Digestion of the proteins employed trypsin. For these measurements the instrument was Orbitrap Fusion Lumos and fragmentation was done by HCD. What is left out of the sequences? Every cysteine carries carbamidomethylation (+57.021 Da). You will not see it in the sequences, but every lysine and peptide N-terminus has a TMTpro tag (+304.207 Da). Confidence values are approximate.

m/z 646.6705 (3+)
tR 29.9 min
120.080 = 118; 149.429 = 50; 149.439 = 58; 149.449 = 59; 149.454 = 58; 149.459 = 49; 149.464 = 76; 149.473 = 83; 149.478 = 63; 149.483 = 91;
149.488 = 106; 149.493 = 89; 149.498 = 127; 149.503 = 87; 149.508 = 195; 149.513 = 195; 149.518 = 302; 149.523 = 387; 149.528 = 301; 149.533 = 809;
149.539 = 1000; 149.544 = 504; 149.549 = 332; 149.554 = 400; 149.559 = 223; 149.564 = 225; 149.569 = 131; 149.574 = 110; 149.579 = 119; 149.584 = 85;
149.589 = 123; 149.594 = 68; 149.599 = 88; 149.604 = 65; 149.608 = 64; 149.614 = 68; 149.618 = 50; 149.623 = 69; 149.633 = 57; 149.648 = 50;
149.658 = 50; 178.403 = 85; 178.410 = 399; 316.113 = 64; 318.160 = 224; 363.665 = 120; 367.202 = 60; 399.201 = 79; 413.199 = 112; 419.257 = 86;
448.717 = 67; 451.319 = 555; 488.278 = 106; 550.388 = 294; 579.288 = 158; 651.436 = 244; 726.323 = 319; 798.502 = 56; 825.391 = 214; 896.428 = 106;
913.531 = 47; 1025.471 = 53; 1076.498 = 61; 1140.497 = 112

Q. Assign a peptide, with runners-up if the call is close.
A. NCM(ox)VAEDFTVK
ID confidence: very strong, 99%
Runners-up: nothing close

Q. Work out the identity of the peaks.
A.
| m/z | ion |
|---|---|
| 451.319 | y1 |
| 726.323 | b3 |
| 550.388 | y2 |
| 651.436 | y3 |
| 825.391 | b4 |
| 579.288 | b2 |
| 120.080 | imm(F) |
| 1140.497 | b7 |
| 896.428 | b5 |
| 419.257 | b1 |
| 316.113 | internal AED |
| 1076.498 | b7-CH4SO |
| 798.502 | y4 |
| 1025.471 | b6 |
| 913.531 | y5 |

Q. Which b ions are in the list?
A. b1, b2, b3, b4, b5, b6 and b7.

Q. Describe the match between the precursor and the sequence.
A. Referenced to the computed m/z of 646.6701, the error is +0.7 ppm.